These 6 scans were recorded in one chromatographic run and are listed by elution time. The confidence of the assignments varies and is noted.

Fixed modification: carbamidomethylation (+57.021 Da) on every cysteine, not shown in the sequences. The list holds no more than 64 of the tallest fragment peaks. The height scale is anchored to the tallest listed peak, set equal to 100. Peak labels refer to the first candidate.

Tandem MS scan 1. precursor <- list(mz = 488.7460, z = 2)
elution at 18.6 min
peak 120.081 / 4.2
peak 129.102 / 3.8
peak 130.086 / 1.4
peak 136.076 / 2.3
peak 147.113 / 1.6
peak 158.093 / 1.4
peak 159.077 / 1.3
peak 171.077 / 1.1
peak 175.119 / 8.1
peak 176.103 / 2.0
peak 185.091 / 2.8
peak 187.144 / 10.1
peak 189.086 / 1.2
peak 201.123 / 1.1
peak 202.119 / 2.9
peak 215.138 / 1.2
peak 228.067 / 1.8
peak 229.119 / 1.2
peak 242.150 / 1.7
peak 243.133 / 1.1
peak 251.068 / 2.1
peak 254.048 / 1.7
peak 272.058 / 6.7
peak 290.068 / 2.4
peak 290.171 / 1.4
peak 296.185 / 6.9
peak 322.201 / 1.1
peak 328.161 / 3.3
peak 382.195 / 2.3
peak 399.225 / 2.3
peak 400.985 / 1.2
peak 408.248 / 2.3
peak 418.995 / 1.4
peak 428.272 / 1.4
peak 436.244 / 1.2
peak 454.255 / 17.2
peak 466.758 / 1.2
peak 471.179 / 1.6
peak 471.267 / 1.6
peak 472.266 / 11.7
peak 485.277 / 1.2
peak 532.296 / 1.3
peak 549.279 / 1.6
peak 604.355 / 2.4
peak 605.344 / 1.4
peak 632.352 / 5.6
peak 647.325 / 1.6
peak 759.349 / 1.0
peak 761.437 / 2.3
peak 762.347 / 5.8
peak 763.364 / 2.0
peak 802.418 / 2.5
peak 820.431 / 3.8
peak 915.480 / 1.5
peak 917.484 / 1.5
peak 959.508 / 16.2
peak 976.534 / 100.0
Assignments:
  129.102 y1-H2O
  130.086 y1-NH3
  147.113 y1
  187.144 a2
  215.138 b2
  290.171 y2
  532.296 y4
  647.325 y5
  762.347 y6
Peptide: TIDDLEE[+14.0157]K
Certainty: 0.40
Other possibilities: -
Neutral mass: 975.477 Da

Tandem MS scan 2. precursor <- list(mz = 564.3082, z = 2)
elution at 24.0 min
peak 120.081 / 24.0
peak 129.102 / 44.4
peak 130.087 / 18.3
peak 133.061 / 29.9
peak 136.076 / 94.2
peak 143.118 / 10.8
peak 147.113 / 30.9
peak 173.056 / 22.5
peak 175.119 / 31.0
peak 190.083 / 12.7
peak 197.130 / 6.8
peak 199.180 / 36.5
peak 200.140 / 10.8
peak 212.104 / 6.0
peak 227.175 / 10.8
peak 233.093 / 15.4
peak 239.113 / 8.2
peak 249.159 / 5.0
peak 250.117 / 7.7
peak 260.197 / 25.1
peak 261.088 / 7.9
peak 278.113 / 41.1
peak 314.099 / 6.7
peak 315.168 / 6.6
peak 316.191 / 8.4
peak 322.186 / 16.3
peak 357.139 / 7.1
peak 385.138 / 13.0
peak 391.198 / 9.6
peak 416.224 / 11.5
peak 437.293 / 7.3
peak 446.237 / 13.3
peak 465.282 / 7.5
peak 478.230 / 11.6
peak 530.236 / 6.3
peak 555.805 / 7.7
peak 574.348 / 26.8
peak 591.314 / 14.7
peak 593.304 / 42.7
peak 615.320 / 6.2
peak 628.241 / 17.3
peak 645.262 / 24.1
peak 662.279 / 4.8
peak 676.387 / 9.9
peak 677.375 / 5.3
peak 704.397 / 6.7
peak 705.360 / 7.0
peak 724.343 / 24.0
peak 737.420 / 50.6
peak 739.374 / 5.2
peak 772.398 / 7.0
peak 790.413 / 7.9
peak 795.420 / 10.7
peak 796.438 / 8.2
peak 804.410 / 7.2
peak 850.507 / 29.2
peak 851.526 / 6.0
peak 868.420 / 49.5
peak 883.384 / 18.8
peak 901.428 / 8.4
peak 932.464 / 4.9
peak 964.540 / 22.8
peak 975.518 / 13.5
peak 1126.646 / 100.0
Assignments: none made
Peptide: unassigned
Neutral mass: 1126.602 Da

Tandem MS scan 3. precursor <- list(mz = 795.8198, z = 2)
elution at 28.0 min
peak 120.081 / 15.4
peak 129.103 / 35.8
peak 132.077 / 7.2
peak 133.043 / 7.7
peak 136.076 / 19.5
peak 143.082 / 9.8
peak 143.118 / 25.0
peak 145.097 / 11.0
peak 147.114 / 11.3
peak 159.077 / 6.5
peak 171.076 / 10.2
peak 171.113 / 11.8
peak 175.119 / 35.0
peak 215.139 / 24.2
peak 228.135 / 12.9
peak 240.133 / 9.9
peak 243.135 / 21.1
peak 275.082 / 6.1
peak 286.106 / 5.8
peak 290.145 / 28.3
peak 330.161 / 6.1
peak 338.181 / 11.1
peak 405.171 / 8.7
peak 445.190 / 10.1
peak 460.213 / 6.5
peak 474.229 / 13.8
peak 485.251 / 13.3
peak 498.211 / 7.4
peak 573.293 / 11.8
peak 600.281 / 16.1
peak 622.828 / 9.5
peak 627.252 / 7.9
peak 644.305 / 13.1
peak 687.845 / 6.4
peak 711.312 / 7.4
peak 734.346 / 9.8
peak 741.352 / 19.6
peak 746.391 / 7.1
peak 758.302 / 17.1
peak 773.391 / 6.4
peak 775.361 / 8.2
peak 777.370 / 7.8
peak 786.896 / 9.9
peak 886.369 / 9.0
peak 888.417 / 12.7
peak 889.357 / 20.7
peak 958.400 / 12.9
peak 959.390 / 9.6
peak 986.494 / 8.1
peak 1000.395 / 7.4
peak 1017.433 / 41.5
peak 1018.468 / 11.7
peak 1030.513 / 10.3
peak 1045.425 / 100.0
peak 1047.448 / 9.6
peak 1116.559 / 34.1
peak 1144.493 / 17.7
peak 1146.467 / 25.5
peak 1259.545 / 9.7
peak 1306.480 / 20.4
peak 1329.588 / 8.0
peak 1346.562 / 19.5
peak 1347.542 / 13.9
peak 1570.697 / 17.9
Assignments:
  120.081 immonium F
  133.043 immonium C(cam)
  136.076 immonium Y
  143.118 a2
  171.113 b2
  175.119 y1
  338.181 y2
  445.190 b4
  485.251 y3
  600.281 y4
  711.312 y5-H2O
  758.302 y11-H2O^2
  889.357 y6
  1000.395 y7-NH3
  1146.467 y8
  1306.480 y9
Peptide: GLNCEQCQ[+0.9840]DFYR
Certainty: 0.98
Other possibilities: -
Monoisotopic mass: 1589.6239 Da
Precursor error: +0.7 ppm
Explained intensity: 27%
Neutral mass: 1589.625 Da

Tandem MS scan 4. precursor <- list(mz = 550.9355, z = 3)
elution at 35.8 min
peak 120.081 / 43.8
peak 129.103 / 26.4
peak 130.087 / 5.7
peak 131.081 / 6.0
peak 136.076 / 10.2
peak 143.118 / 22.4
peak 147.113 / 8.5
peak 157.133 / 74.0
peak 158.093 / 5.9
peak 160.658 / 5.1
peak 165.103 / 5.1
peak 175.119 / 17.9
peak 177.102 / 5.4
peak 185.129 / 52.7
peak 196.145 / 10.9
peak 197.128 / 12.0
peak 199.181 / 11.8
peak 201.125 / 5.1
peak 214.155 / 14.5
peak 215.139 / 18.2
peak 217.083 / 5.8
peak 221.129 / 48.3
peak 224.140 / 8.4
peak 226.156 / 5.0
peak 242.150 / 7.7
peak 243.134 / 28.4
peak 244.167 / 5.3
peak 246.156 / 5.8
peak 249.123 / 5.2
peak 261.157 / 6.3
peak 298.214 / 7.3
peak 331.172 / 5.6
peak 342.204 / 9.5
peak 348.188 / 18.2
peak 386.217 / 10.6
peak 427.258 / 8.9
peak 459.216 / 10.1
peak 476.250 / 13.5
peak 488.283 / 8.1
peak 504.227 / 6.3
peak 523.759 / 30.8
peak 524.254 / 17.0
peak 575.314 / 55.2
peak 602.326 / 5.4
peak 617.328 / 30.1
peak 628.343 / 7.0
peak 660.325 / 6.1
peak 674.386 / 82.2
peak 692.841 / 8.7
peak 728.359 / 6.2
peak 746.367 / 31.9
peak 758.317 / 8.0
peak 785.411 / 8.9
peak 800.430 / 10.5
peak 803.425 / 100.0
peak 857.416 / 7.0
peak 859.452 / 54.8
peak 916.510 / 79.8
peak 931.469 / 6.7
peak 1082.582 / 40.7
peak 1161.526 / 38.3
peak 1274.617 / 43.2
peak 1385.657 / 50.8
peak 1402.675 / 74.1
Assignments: none made
Peptide: unidentified
Neutral mass: 1649.785 Da

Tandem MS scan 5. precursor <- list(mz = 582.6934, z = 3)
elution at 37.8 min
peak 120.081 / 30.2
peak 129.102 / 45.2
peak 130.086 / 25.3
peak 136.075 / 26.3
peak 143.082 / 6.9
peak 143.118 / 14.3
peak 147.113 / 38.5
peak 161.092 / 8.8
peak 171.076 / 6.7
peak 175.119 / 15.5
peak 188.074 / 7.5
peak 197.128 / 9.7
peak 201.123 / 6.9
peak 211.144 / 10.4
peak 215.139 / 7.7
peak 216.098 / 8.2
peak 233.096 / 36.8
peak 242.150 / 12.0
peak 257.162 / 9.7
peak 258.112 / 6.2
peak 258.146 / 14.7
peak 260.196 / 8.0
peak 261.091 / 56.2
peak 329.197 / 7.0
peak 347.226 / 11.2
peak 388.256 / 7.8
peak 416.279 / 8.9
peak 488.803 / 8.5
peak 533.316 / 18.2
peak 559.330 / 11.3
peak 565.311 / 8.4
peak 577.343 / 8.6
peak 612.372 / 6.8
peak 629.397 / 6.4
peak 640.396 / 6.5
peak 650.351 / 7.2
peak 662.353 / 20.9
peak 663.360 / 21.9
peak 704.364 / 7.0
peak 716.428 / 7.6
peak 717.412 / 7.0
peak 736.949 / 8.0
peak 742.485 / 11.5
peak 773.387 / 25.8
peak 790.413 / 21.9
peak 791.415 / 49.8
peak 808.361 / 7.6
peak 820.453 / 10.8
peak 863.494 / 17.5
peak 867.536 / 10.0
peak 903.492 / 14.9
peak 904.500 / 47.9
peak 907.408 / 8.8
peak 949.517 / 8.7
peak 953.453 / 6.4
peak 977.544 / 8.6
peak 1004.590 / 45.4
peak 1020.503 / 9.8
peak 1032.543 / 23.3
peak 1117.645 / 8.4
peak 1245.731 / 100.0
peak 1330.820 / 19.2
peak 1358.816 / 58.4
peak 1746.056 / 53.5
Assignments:
  129.102 y1-H2O
  130.086 y1-NH3
  143.118 immonium K(ac)
  147.113 y1
  211.144 b2-NH3
  257.162 y2-H2O
  258.146 y2-NH3
  388.256 y3
  612.372 y5-NH3
  629.397 y5
  640.396 b5
  742.485 y6
  867.536 b7
  1004.590 b8
  1245.731 b10
  1330.820 a11
  1358.816 b11
  1746.056 p
Peptide: KVIEK[+42.0106]VQHIQLLQK
Certainty: 0.75
Other possibilities: K[+42.0106]VIEKVQHIQLLQK 0.05
These differ only in where the modification sits.
Neutral mass: 1745.058 Da

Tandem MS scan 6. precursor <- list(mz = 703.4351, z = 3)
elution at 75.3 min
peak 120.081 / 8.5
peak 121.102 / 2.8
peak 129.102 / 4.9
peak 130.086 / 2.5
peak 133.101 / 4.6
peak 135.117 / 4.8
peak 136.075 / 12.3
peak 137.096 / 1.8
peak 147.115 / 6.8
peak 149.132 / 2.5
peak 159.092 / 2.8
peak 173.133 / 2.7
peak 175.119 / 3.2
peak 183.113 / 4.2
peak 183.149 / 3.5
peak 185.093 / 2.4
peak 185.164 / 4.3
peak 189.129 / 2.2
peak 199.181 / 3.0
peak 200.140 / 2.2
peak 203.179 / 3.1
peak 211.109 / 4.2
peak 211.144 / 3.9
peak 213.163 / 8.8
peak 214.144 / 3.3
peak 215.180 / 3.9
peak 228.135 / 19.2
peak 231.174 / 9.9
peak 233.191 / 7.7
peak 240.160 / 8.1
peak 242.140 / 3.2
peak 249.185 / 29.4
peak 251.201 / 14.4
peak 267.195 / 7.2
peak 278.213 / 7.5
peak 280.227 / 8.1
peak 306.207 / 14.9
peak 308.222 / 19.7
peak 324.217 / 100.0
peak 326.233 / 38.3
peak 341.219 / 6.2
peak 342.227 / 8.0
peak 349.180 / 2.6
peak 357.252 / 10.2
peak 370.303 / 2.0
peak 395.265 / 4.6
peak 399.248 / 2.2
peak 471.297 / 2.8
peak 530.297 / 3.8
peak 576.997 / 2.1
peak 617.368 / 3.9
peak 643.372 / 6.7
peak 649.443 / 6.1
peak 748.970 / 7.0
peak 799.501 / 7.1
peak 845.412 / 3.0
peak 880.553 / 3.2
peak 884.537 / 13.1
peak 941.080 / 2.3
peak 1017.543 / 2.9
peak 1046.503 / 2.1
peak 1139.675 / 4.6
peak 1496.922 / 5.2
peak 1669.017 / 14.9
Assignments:
  120.081 immonium F
  129.102 y1-H2O
  130.086 y1-NH3
  136.075 immonium Y
  147.115 y1
  200.140 a2
  211.109 b2-NH3
  228.135 b2
  341.219 b3
  357.252 y3
  471.297 int. PLFL
  617.368 y5
  748.970 y13^2
  799.501 y14^2
  884.537 y8
  941.080 y17^2
  1496.922 y13
  1669.017 y15
Peptide: LNLVATPLFLK[+14.0157]PGIPYPIK
Certainty: 0.80
Other possibilities: -
Neutral mass: 2107.283 Da

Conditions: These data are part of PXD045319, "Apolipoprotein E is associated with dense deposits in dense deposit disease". Organism: Homo sapiens. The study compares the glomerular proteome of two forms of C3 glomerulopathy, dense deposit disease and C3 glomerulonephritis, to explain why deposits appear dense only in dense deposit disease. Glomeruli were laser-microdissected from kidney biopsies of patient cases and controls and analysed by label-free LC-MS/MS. Protease used: trypsin.